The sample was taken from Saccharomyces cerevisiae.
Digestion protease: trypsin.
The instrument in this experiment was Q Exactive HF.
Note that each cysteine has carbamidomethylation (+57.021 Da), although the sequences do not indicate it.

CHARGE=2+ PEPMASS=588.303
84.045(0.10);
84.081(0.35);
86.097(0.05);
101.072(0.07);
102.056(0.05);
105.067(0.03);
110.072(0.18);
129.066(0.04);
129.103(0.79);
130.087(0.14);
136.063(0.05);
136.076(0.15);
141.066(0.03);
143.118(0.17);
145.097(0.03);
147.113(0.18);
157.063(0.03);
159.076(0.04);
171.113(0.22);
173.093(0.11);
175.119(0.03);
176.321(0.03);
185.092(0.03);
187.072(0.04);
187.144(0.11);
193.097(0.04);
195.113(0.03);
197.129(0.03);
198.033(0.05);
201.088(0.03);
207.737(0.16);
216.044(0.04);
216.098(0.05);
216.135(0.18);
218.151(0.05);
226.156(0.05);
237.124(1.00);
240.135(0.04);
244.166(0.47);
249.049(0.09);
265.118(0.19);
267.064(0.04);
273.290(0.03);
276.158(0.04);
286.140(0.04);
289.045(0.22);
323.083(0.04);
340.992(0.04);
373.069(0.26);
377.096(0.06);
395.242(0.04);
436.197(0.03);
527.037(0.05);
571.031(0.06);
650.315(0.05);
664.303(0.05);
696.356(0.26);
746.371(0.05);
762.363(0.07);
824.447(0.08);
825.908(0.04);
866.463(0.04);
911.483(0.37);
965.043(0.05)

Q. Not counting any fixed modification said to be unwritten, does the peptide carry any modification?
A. No, nothing to report.

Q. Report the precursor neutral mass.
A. First m/z − 1.00728, then × 2: 1174.591 Da.

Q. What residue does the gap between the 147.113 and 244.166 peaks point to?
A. With a residue mass of 97.053, proline (P) matches the gap of 97.053.

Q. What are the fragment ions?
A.
147.113  y1 +K
244.166  y2 +P
696.356  y6
824.447  y7 +K
911.483  y8 +S
265.118  b2 +TY
129.103  y1-H2O
130.087  y1-NH3
226.156  y2-H2O
237.124  a2
286.140  STP internal
84.081  immonium K-NH3
136.076  immonium Y

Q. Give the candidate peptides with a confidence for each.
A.
1. TYSKTYSTPK | 0.99

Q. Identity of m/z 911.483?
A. The annotation at m/z 911.483 is y8, which stands for the last 8 residues (SKTYSTPK), charge 1+.

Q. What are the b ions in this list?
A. b2.

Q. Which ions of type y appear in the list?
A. y1, y2, y6, y7 and y8.

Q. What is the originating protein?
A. Small ribosomal subunit protein uS4A (RPS9A, O13516), residues 7 to 16; it is shared, with other genes numbering 1.